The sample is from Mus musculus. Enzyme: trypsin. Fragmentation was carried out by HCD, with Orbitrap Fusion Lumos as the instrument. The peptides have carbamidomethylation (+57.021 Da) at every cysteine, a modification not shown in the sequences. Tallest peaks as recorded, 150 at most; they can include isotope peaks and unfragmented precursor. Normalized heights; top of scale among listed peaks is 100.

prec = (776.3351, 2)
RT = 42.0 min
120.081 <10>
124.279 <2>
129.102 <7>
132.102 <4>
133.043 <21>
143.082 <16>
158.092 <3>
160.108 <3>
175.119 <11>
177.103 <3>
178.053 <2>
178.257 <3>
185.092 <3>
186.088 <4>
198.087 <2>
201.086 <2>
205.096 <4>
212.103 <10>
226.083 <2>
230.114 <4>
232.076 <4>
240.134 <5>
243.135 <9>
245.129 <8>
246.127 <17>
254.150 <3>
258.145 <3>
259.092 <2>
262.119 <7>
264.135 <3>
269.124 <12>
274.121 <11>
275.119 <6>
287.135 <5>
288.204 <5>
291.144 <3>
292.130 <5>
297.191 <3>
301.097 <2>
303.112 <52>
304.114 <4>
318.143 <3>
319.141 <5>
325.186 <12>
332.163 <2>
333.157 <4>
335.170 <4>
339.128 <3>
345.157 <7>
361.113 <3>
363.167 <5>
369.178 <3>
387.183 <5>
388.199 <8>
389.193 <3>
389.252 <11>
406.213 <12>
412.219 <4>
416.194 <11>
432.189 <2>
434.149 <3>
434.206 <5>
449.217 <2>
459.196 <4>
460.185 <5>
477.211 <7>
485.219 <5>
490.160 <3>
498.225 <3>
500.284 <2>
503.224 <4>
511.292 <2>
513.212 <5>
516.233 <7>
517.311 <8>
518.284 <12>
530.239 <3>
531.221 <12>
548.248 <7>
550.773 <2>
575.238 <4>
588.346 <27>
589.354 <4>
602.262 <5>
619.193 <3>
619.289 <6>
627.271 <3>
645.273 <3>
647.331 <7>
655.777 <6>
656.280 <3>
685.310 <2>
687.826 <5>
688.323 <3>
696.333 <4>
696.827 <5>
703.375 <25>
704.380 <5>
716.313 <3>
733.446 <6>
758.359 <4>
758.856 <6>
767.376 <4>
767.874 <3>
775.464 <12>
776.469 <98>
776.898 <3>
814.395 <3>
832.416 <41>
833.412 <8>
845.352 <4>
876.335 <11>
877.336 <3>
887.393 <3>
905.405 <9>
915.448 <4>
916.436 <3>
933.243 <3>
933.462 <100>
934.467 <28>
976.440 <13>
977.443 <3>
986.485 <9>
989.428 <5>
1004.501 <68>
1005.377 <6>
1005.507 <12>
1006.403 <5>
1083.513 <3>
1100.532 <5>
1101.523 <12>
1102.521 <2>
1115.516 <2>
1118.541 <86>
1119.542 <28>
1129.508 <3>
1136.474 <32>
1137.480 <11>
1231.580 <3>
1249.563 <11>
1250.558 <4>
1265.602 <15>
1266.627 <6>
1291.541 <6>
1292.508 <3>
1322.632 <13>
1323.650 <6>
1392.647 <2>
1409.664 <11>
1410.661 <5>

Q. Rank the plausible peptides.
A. AACICAEEEKEEL
Confidence: 0.99

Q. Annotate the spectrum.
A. 132.102 is y1 +L; 518.284 is y4 +KEE; 647.331 is y5 +E; 905.405 is y7 +EE; 976.440 is y8 +A; 1136.474 is y9 +C; 1249.563 is y10 +I; 143.082 is b2 +AA; 303.112 is b3 +C; 416.194 is b4 +I; 1291.541 is b11; 243.135 is y2-H2O; 758.359 is y6-H2O; 887.393 is y7-H2O; 275.119 is a3; 388.199 is a4; 133.043 is C(cam) immonium; 304.114 is b3 isotope; 977.443 is y8 isotope; 1137.480 is y9 isotope; 1250.558 is y10 isotope

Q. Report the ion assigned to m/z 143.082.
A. The peak at m/z 143.082 is the ion b2, which here means the first 2 residues (AA), charge 1+.